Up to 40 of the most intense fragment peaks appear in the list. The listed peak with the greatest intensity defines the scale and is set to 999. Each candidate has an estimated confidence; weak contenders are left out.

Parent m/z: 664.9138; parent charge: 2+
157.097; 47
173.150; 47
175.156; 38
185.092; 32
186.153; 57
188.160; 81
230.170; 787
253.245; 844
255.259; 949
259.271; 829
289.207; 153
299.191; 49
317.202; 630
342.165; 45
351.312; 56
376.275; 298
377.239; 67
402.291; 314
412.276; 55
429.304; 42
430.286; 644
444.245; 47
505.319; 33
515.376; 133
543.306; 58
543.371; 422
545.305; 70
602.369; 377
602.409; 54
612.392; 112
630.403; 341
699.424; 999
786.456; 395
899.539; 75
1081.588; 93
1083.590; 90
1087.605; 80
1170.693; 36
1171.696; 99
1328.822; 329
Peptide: [+229.1629]-SIISPPEK[+229.1629] - high
Modifications: a TMT 6/10/11-plex tag on the N-terminus and a TMT 6/10/11-plex tag on K8 | Chemical formula: C55[13C]8H107N11[15N]2O17 | Mass error: +1.0 ppm | Share of listed intensity explained: 63% | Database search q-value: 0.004 | Observed mass: 1327.813 Da | Residues the ladder does not order: none
Peak annotations: 157.097 int(SP-CO), 185.092 int(SP), 230.170 tag ion, 289.207 a(1), 317.202 b(1), 376.275 y(1), 402.291 a(2), 412.276 b(2)-H2O, 430.286 b(2), 505.319 y(2), 515.376 a(3), 543.371 b(3), 602.369 y(3), 602.409 a(4), 612.392 b(4)-H2O, 630.403 b(4), 699.424 y(4), 786.456 y(5), 899.539 y(6), 1328.822 parent

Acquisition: The biological source of the sample is Lathyrus oleraceus subsp. oleraceus. Sample details: material: seed protein isolate. Proteins were digested with trypsin. MS used: Q Exactive.